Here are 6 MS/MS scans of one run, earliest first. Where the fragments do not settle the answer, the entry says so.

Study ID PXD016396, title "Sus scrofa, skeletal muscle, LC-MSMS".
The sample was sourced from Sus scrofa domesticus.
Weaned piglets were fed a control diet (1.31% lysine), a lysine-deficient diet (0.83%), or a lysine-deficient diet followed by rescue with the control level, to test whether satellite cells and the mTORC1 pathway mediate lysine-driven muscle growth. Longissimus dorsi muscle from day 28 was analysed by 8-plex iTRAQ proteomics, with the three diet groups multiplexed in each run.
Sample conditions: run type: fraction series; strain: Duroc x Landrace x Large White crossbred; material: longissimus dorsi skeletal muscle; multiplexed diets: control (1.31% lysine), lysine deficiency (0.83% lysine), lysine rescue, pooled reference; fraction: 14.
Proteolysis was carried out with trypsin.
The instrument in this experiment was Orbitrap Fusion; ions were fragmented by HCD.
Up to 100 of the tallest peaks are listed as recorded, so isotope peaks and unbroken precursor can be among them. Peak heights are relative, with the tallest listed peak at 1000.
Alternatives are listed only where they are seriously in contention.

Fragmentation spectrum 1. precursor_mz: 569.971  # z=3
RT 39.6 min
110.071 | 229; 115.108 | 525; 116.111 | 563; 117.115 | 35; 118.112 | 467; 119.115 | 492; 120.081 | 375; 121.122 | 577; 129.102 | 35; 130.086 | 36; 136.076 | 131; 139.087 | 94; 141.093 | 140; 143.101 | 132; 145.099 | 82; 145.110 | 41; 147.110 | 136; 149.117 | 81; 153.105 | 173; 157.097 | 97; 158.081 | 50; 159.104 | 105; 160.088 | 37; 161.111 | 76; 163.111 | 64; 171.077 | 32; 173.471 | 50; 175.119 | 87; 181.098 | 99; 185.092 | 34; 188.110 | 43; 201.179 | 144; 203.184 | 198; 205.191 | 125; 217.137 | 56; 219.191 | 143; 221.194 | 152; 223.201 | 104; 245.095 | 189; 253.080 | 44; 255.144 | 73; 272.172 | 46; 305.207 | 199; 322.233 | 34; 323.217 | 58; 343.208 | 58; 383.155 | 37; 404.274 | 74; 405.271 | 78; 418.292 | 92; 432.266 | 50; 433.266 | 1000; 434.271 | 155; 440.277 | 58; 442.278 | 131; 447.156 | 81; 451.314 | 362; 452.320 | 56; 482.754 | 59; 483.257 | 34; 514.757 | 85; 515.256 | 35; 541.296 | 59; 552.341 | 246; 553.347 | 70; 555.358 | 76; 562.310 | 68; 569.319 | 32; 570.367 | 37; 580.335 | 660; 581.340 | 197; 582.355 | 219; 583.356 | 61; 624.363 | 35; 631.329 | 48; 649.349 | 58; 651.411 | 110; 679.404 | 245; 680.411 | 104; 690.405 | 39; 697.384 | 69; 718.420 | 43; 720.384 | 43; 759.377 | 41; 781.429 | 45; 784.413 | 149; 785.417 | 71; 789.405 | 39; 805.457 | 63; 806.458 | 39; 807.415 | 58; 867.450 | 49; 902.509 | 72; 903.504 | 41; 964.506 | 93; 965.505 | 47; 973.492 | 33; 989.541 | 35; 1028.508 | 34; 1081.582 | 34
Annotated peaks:
mz,ion
451.31,y1
582.36,y2
697.38,y3
784.41,y4
1028.51,y6
514.76,y6^2+
433.27,b1
580.34,b2
679.40,b3
867.45,y5-CH4SO
964.51,y6-CH4SO
482.75,y6-CH4SO^2+
405.27,a1
552.34,a2
651.41,a3
115.11,reporter ion
116.11,reporter ion
117.12,reporter ion
118.11,reporter ion
119.12,reporter ion
121.12,reporter ion
434.27,b1 13C
452.32,y1 13C
483.26,y6-CH4SO^2+ 13C
515.26,y6^2+ 13C
553.35,a2 13C
581.34,b2 13C
583.36,y2 13C
680.41,b3 13C
785.42,y4 13C
965.51,y6-CH4SO 13C
ID: (+304.21)-QFVPM(+15.99)SDMK(+304.21) via the M+1 peak - 75%; or (+304.21)-QFVP(+15.99)MSDMK(+304.21) via the M+1 peak - 25%

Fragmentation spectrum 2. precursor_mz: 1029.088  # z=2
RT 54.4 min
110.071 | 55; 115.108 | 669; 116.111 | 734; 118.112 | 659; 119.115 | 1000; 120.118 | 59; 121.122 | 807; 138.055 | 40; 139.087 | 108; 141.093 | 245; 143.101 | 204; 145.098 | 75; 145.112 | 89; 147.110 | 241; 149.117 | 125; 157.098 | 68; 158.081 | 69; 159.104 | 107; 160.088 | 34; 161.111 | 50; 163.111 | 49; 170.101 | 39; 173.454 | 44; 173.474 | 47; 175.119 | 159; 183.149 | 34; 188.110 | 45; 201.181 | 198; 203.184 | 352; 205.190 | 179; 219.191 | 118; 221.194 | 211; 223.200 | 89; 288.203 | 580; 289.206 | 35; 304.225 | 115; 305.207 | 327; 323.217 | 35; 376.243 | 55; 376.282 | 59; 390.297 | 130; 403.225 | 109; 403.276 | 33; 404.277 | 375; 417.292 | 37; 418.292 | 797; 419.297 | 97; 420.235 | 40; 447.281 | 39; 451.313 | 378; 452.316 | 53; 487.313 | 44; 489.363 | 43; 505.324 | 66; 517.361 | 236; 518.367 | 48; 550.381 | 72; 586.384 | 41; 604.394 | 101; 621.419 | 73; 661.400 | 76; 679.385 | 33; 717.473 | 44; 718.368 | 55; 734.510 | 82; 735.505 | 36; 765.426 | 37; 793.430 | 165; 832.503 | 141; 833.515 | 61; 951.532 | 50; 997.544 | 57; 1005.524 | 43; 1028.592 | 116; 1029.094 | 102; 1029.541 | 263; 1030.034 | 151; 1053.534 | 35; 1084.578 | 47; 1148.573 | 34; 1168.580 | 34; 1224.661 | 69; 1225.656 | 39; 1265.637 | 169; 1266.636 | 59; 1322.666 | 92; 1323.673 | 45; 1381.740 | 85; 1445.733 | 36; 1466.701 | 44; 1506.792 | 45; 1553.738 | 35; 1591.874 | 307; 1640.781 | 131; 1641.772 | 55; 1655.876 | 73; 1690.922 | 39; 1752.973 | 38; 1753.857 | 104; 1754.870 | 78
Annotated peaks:
mz,ion
451.31,y1
550.38,y2
621.42,y3
734.51,y4
1224.66,y10
418.29,b1
517.36,b2
604.39,b3
717.47,b4
832.50,b5
1322.67,b11
1506.79,b13
718.37,y12-NH3^2+
586.38,b3-H2O
390.30,a1
489.36,a2
305.21,tag ion
115.11,reporter ion
116.11,reporter ion
118.11,reporter ion
119.12,reporter ion
120.12,reporter ion
121.12,reporter ion
419.30,b1 13C
452.32,y1 13C
518.37,b2 13C
1225.66,y10 13C
1323.67,b11 13C
ID: (+304.21)-LVSLDGSGSSDLAVK(+304.21) via the M+1 peak - 99%
Cleavages seen: 9 of 14
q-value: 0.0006
Order taken from the database: G6-D11

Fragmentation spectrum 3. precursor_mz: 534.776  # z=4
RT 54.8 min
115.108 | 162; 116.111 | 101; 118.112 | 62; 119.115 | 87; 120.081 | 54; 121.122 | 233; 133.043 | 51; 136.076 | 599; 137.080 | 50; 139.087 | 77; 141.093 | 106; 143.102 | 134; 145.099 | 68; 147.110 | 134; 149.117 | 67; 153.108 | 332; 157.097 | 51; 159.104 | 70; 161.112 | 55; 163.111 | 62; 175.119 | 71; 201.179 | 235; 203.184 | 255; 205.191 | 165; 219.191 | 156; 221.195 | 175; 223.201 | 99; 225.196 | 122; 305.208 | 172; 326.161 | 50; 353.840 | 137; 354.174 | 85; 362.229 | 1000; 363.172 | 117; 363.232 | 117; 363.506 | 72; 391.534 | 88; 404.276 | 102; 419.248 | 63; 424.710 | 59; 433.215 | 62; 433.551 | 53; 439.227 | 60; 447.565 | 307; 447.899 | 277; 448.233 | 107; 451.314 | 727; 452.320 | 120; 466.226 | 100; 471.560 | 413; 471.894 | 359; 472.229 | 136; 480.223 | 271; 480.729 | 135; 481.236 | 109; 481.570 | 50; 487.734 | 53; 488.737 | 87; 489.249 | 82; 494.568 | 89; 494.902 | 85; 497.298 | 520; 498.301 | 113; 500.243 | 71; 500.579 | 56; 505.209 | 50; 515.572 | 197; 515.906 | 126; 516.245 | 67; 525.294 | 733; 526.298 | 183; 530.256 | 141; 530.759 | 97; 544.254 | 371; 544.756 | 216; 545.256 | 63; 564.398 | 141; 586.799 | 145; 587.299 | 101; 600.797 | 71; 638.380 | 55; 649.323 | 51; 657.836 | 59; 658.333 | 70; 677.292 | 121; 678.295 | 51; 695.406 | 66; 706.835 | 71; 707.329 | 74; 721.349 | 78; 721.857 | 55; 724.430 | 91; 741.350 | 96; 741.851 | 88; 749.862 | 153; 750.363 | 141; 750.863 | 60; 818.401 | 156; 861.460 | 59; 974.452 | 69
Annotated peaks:
mz,ion
451.31,y1
564.40,y2
724.43,y3
721.35,y9^2+
749.86,y10^2+
362.23,b1
525.29,b2
638.38,b3
695.41,b4
741.35,y10-NH3^2+
497.30,a2
133.04,immonium C(cam)
136.08,immonium Y
115.11,reporter ion
116.11,reporter ion
118.11,reporter ion
119.12,reporter ion
121.12,reporter ion
137.08,immonium Y 13C
363.23,b1 13C
452.32,y1 13C
498.30,a2 13C
526.30,b2 13C
741.85,y10-NH3^2+ 13C
750.36,y10^2+ 13C
750.86,y10^2+ 13C2
ID: (+304.21)-GYLGPEQLPDC(+57.02)LK(+304.21) and a calcium ion in place of two protons (+37.947 Da), position not fixed by the fragments - 90%

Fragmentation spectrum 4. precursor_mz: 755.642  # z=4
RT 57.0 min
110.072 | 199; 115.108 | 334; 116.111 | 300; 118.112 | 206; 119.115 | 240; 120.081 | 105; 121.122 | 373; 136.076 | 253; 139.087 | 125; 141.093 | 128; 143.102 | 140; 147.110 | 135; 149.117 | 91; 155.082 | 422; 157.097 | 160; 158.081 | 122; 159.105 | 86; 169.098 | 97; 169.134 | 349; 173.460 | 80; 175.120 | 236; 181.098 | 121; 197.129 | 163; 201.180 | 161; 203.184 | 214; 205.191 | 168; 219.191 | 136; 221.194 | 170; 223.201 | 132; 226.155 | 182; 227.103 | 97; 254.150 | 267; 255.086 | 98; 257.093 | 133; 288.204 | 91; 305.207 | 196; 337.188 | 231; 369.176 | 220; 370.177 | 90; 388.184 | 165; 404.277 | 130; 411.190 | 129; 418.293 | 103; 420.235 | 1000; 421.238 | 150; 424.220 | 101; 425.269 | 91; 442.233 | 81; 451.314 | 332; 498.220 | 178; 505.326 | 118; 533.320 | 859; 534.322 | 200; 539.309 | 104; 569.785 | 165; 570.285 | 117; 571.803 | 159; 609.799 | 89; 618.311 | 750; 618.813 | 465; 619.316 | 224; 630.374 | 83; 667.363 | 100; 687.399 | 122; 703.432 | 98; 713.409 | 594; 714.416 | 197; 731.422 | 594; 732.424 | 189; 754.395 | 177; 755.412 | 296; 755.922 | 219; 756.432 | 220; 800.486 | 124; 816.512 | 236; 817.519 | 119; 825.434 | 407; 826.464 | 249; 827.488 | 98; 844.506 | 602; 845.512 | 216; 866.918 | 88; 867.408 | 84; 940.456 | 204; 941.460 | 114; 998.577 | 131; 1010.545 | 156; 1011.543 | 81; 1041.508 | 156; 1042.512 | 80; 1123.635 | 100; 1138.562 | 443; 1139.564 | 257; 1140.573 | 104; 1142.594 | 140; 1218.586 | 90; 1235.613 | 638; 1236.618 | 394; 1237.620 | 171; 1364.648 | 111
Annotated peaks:
mz,ion
175.12,y1
288.20,y2
425.27,y3
539.31,y4
667.36,y5
825.43,y7
940.46,y8
1041.51,y9
1138.56,y10
569.79,y10^2+
1235.61,y11
618.31,y11^2+
1364.65,y12
866.92,y16^2+
420.24,b1
533.32,b2
630.37,b3
731.42,b4
844.51,b5
998.58,b7
1218.59,y11-NH3
609.80,y11-NH3^2+
713.41,b4-H2O
505.33,a2
703.43,a4
816.51,a5
155.08,int(PG)
157.10,int(GV)
169.13,int(PV-CO)
197.13,int(PV)
227.10,int(EP)
254.15,int(PGV)
369.18,int(PVGD)
411.19,int(PPTD)
442.23,int(PGVTS)
498.22,int(PVGDE)
110.07,immonium H
115.11,reporter ion
116.11,reporter ion
118.11,reporter ion
119.12,reporter ion
121.12,reporter ion
370.18,int(PVGD) 13C
421.24,b1 13C
534.32,b2 13C
570.29,y10^2+ 13C
618.81,y11^2+ 13C
619.32,y11^2+ 13C2
714.42,b4-H2O 13C
732.42,b4 13C
817.52,a5 13C
845.51,b5 13C
941.46,y8 13C
1042.51,y9 13C
1139.56,y10 13C
1140.57,y10 13C2
1236.62,y11 13C
1237.62,y11 13C2
ID: (+304.21)-DLPTIPGVTSPVGDEPPTDASQNHLR via the M+2 peak - 99%
Cleavages seen: 18 of 25
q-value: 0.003
Order taken from the database: P6-G7, V8-S10, P11-D14, A20-S21

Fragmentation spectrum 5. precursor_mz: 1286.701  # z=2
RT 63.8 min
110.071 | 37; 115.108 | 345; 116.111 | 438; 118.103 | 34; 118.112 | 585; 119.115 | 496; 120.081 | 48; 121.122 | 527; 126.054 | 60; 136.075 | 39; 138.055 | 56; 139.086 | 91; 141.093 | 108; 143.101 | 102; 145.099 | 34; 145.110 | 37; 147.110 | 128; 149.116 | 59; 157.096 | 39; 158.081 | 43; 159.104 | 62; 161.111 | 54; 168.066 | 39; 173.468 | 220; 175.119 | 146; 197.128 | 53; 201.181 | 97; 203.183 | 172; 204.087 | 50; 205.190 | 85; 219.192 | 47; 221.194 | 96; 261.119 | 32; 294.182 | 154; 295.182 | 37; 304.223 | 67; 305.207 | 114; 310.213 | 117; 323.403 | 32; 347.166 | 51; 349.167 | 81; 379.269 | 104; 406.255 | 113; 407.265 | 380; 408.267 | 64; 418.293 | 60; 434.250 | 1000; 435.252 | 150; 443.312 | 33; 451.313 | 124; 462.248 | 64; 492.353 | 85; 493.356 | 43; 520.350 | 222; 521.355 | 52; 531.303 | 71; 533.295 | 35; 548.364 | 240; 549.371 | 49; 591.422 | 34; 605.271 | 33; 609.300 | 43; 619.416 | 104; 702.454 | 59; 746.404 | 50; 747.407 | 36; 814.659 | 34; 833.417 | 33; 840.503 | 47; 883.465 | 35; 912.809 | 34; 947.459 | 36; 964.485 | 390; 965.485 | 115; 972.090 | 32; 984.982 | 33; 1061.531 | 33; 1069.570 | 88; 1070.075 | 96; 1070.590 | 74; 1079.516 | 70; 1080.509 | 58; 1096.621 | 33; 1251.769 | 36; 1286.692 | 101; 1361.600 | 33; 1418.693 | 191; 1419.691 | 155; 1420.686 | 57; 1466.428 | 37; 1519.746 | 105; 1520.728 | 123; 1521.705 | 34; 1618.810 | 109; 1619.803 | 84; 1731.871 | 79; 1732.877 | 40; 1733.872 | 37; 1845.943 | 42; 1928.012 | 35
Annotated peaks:
mz,ion
175.12,y1
347.17,y3
609.30,y5
964.49,y8
1079.52,y9
1418.69,y12
1519.75,y13
1618.81,y14
1731.87,y15
1069.57,y19^2+
434.25,b1
531.30,b2
840.50,b5
947.46,y8-NH3
406.26,a1
294.18,int(PPV)
310.21,int(PVL)
407.27,int(PPVL)
520.35,int(PPVLI)
619.42,int(PPVLIV)
136.08,immonium Y
115.11,reporter ion
116.11,reporter ion
118.10,reporter ion
118.11,reporter ion
119.12,reporter ion
121.12,reporter ion
408.27,int(PPVL) 13C
435.25,b1 13C
521.36,int(PPVLI) 13C
965.49,y8 13C
1070.08,y19^2+ 13C
1419.69,y12 13C
1420.69,y12 13C2
1619.80,y14 13C
1732.88,y15 13C
1733.87,y15 13C2
ID: (+304.21)-EPPVLIVTPLEDQQVYVGDR via the M+1 peak - 99%
Cleavages seen: 11 of 19
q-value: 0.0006
Order taken from the database: P3-L5, P9-E11, Q13-V15, Y16-V17, G18-D19

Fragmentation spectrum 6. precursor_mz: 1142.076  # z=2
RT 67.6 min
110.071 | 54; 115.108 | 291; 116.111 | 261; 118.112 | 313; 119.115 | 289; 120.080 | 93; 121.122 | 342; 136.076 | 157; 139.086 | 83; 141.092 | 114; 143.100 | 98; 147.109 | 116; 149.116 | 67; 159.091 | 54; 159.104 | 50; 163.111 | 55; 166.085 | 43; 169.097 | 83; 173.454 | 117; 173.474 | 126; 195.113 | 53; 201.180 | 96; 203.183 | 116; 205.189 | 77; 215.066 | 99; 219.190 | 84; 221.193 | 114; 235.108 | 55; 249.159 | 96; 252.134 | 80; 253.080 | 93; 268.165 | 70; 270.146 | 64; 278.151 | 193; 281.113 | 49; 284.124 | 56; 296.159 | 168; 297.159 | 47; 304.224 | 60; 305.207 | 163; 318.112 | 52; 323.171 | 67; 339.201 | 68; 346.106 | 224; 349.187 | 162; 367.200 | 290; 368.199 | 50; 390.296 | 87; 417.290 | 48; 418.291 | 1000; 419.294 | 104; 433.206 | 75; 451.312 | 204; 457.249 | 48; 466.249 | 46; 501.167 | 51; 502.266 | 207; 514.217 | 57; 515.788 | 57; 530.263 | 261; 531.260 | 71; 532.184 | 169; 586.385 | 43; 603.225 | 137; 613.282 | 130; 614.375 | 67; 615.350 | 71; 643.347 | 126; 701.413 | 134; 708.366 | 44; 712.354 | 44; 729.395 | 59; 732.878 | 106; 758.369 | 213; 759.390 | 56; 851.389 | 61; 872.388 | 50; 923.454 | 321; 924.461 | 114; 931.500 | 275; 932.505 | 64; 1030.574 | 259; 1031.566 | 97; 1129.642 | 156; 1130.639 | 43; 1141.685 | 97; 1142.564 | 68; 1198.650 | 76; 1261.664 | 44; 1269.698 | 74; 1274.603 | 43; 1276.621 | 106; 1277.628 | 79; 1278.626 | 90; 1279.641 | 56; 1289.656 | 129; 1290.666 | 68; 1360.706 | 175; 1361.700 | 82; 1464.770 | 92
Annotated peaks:
mz,ion
166.09,y1
281.11,y2
923.45,y8
418.29,b1
586.39,b3
701.41,b4
931.50,b6
1030.57,b7
1129.64,b8
1289.66,b9
1360.71,b10
390.30,a1
252.13,int(PTA-H2O)
270.15,int(PTA)
278.15,int(PPT-H2O)
284.12,int(PAD)
296.16,int(PPT)
367.20,int(APPT)
433.21,int(PTAY)
514.22,int(PADTE)
530.26,int(PPTAY)
613.28,int(PADTEV)
643.35,int(PPTAYI)
136.08,immonium Y
115.11,reporter ion
116.11,reporter ion
118.11,reporter ion
119.12,reporter ion
121.12,reporter ion
297.16,int(PPT) 13C
419.29,b1 13C
924.46,y8 13C
932.51,b6 13C
1130.64,b8 13C
1290.67,b9 13C
1361.70,b10 13C
ID: (+304.21)-LPADTEVVC(+57.02)APPTAYIDF - 99%
Cleavages seen: 10 of 17
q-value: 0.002
Order taken from the database: P2-A3, T5-E6, P11-I16